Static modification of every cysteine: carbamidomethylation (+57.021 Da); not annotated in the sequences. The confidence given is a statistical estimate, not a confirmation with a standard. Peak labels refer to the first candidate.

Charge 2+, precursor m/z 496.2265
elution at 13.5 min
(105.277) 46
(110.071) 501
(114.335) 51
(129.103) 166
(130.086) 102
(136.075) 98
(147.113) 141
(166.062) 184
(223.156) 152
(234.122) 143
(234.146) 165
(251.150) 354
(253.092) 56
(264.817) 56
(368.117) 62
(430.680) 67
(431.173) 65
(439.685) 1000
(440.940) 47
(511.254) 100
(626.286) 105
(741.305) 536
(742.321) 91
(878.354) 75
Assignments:
110.071	imm. H
129.103	y1-H2O
130.086	y1-NH3
136.075	imm. Y
147.113	y1
223.156	a2
234.146	y2
251.150	b2
253.092	int(HD)
368.117	int(HDD)
430.680	y7-H2O++
431.173	y7-NH3++
439.685	y7++
511.254	y4
626.286	y5
741.305	y6
878.354	y7
Proposed peptide: LHDDYNSK (confident, 99%)
PTMs: none
Formula: C42H62N12O16
Calculated mass: 990.4407 Da
Error: -2.2 ppm
Share of listed intensity explained: 86%
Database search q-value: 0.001
From protein: LTD domain-containing protein (RvY_07809-1, A0A1D1V654)
Residues: 270-277
Observed mass: 990.438 Da
Residues the ladder does not order: Y5-N6

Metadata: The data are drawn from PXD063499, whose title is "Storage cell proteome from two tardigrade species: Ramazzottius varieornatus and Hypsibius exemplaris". Species listed for the study: Ramazzottius varieornatus and Hypsibius exemplaris. The sample: material: storage cells; treatment: starved 48 h. Digested with trypsin. MS2 spectra: HCD, acquired on Orbitrap Exploris 480.